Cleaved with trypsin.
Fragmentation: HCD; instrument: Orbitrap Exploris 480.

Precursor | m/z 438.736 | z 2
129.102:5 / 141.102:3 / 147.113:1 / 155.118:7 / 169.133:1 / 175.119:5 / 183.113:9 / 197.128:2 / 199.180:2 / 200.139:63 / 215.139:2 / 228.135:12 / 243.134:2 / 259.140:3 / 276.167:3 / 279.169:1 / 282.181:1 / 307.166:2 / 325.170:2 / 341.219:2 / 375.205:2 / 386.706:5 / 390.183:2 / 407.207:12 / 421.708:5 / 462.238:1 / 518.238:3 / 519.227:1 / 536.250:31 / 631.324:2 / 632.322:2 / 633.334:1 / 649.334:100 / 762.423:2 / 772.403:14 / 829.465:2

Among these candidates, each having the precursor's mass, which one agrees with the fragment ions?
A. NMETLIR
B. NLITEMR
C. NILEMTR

C

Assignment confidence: confident
Assigned peaks: 175.119 y1; 200.139 a2; 215.139 internal LE-CO; 228.135 b2; 243.134 internal LE; 259.140 y2-NH3; 276.167 y2; 325.170 y5++; 341.219 b3; 390.183 y3-NH3; 407.207 y3; 518.238 y4-H2O; 519.227 y4-NH3; 536.250 y4; 631.324 y5-H2O; 649.334 y5; 762.423 y6